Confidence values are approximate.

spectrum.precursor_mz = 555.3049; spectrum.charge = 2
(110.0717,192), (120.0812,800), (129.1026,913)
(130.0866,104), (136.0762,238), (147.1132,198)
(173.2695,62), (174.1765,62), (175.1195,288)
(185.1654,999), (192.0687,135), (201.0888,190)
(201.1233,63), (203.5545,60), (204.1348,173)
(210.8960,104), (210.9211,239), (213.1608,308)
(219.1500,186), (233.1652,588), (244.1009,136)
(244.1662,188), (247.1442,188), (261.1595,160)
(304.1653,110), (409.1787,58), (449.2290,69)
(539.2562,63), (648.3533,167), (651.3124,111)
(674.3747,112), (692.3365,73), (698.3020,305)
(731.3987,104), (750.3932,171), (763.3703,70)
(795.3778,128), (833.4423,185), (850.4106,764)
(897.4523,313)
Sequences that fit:
1. IVFVNKM[Oxidation]DK	very high, 99%
Error: +0.2 ppm
Cleavages seen: 5 of 8
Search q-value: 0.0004
Protein match: Elongation factor G (fusA, P80868)
Species: Bacillus subtilis
Observed mass: 1108.595 Da
Interpreted peaks:
- 147.1132: y1
- 409.1787: y3
- 651.3124: y5
- 750.3932: y6
- 897.4523: y7
- 449.2290: y7 2+
- 213.1608: b2
- 129.1026: y1-H2O
- 130.0866: y1-NH3
- 185.1654: a2
- 120.0812: immonium F

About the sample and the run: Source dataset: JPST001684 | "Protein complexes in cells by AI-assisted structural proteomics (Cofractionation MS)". Taxonomy: Bacillus subtilis subsp. subtilis str. 168. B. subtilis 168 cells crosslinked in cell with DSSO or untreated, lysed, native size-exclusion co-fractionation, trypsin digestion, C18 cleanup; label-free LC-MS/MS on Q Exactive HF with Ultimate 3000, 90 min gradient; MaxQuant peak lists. Protease for the digest: trypsin.